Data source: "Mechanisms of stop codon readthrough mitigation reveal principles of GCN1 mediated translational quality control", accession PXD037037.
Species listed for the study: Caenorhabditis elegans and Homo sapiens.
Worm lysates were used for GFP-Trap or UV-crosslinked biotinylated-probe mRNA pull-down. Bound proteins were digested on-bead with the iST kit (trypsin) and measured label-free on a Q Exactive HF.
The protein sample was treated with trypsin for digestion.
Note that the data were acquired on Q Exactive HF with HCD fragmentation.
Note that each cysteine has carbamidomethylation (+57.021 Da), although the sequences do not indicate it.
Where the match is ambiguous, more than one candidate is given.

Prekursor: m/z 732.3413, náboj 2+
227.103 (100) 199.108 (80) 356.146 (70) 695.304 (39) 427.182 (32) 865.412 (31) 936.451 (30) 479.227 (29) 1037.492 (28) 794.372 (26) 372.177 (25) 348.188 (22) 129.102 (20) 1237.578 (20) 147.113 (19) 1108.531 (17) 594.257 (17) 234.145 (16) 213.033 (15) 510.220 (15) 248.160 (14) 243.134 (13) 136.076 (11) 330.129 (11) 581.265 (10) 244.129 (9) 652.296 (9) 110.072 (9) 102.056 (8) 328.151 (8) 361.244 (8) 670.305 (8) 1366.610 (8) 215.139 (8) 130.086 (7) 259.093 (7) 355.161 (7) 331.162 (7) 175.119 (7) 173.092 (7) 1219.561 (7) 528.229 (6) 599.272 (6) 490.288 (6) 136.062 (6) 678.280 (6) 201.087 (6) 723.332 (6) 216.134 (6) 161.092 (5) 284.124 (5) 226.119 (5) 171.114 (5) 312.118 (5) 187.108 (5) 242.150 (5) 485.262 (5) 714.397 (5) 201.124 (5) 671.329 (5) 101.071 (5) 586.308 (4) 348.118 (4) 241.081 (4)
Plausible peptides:
#1 PEEATAAVTDMNSK | secure, 99%
PTMs: none
Chemical formula: C59H98N16O25S
Error: +4.8 ppm
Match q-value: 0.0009
Species: Caenorhabditis elegans
Measured neutral mass: 1462.668 Da
Assigned peaks:
227.103 (100)(b_2) 199.108 (80)(a_2) 356.146 (70)(b_3) 695.304 (39)(y_6) 427.182 (32)(b_4) 865.412 (31)(y_8) 936.451 (30)(y_9) 479.227 (29)(y_4) 1037.492 (28)(y_10) 794.372 (26)(y_7) 372.177 (25)(unknown) 348.188 (22)(y_3) 129.102 (20)(y_1-H2O) 1237.578 (20)(y_12) 147.113 (19)(y_1) 1108.531 (17)(y_11) 594.257 (17)(y_5) 234.145 (16)(y_2) 213.033 (15)(unknown) 510.220 (15)(b_5-H2O) 248.160 (14)(unknown) 243.134 (13)(unknown) 136.076 (11)(unknown) 330.129 (11)(int. EEA) 581.265 (10)(unknown) 244.129 (9)(int. ATA) 652.296 (9)(b_7-H2O) 110.072 (9)(unknown) 102.056 (8)(imm. E) 328.151 (8)(a_3) 361.244 (8)(unknown) 670.305 (8)(b_7) 1366.610 (8)(y_13) 215.139 (8)(unknown) 130.086 (7)(y_1-NH3) 259.093 (7)(int. EE) 355.161 (7)(unknown) 331.162 (7)(y_3-NH3) 175.119 (7)(unknown) 173.092 (7)(int. AT) 1219.561 (7)(y_12-H2O) 528.229 (6)(b_5) 599.272 (6)(b_6) 490.288 (6)(unknown) 136.062 (6)(unknown) 678.280 (6)(y_6-NH3) 201.087 (6)(int. EA) 723.332 (6)(prec-H2O++) 216.134 (6)(y_2-H2O) 161.092 (5)(unknown) 284.124 (5)(unknown) 226.119 (5)(int. ATA-H2O) 171.114 (5)(int. AV) 312.118 (5)(int. EEA-H2O) 187.108 (5)(unknown) 242.150 (5)(int. AAV) 485.262 (5)(unknown) 714.397 (5)(unknown) 201.124 (5)(int. VT) 671.329 (5)(unknown) 101.071 (5)(unknown) 586.308 (4)(unknown) 348.118 (4)(unknown) 241.081 (4)(int. EE-H2O)